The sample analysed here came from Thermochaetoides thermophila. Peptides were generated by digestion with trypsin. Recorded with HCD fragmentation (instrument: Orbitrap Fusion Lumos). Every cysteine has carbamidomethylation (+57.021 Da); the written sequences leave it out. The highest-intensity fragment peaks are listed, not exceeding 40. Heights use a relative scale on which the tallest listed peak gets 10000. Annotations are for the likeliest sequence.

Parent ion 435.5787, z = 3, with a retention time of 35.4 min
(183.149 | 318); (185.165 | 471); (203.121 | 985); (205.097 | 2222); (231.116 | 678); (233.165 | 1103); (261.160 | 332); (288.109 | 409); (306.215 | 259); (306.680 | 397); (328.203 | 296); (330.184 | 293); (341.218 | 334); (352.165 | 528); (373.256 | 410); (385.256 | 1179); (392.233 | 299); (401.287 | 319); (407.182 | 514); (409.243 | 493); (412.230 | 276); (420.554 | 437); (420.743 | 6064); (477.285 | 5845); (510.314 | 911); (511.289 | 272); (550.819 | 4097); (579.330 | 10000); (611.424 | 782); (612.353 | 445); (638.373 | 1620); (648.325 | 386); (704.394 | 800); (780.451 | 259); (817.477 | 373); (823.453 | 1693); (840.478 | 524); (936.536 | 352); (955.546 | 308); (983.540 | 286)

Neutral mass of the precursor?
1303.714 Da, from (m/z − 1.00728) × 3.

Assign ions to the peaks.
205.097 = b2+, 233.165 = internal FL-CO, 261.160 = internal FL, 328.203 = y6++, 352.165 = b3+, 385.256 = y3+, 392.233 = y7++, 412.230 = y8-NH3++, 420.743 = y8++, 477.285 = y9++, 550.819 = y10++, 579.330 = y11++, 638.373 = y6-NH3+, 823.453 = y8-NH3+, 840.478 = y8+, 936.536 = y9-NH3+

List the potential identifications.
FGFLGQGGRPLR (very high)

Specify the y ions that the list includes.
y3, y6, y7, y8, y9, y10 and y11.